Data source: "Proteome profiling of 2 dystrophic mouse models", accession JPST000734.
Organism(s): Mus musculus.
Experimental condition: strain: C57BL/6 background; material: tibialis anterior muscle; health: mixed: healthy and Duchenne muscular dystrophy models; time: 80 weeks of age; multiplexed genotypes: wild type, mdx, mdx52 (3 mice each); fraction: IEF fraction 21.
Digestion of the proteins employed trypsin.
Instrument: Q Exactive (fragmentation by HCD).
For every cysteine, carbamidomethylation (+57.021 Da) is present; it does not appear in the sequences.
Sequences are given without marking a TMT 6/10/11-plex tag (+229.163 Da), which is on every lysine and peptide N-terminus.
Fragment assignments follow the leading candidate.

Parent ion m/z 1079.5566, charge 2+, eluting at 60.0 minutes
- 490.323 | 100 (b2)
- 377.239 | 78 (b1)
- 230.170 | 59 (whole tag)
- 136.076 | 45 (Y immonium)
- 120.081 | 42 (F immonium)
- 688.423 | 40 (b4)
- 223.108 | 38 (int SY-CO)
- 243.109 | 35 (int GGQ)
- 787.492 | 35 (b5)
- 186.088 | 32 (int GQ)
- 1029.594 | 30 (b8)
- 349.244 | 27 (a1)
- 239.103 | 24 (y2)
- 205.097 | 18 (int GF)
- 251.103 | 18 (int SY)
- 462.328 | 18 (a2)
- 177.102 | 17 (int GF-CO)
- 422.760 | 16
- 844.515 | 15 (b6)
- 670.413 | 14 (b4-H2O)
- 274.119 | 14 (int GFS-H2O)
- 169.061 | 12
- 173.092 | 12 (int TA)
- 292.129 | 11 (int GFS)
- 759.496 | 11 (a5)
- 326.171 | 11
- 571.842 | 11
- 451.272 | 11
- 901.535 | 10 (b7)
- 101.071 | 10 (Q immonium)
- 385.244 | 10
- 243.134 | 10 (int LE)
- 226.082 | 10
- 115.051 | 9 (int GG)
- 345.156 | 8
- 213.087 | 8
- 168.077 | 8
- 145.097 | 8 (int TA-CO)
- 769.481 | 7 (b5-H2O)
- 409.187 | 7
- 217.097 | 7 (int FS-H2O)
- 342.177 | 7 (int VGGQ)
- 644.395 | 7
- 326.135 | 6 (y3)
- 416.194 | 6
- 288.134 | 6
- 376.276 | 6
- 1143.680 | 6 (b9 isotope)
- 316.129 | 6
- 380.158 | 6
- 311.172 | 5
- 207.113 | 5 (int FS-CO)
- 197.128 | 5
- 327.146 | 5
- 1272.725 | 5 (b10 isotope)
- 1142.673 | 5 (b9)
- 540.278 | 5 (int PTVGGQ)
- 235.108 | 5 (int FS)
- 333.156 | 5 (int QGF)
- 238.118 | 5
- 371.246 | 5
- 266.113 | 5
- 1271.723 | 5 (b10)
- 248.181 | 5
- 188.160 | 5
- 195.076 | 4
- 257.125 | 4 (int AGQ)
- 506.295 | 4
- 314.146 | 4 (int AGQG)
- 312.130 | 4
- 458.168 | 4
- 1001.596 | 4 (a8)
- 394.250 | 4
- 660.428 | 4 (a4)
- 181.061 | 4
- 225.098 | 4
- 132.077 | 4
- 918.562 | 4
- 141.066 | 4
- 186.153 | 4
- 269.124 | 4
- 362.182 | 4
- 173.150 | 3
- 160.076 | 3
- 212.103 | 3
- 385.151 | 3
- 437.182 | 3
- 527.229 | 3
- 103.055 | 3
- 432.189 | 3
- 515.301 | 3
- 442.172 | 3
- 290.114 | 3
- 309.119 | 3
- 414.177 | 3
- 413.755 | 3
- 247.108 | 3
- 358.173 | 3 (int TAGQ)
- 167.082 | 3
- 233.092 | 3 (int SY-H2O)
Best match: FLPTVGGQLETAGQGFSYG (0.99)
Mods: only the fixed ones; Formula: C96[13C]4H149N22[15N]O30; Error: +1.9 ppm; Matched intensity: 75%; Source protein: Myozenin-1 (Myoz1, Q9JK37); Measured neutral mass: 2157.099 Da; Cleavage: one end was not made by the enzyme; Order not shown by the fragments: P3-T4, T11-F16, Y18-G19